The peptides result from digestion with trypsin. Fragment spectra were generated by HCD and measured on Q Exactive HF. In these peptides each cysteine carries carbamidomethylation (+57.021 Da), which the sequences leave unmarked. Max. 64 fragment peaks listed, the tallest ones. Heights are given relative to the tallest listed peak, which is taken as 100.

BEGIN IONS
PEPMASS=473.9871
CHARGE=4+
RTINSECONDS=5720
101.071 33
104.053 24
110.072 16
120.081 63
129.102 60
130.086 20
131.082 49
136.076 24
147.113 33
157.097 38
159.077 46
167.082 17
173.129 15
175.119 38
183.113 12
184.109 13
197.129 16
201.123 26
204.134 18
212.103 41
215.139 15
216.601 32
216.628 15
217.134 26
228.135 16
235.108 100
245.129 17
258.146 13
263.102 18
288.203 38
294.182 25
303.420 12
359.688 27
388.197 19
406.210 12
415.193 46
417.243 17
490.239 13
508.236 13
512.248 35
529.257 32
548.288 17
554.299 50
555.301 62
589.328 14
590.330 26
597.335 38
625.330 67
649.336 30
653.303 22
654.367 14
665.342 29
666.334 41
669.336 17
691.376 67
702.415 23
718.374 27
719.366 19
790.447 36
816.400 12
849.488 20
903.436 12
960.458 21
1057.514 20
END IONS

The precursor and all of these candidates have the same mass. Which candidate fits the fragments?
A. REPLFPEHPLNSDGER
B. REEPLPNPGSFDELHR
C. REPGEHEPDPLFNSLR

Pick B, REEPLPNPGSFDELHR. How many b and y ions does each candidate match? 1 for A, 11 for B and 2 for C.

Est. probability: 0.99
Annotation:
- y(1), 175.119
- y(4), 554.299
- y(5), 669.336
- y(6), 816.400
- y(7), 903.436
- y(8), 960.458
- y(9), 1057.514
- y(9)^2+, 529.257
- b(3), 415.193
- b(4), 512.248
- b(5), 625.330
- a(5), 597.335
- imm(H), 110.072
- imm(F), 120.081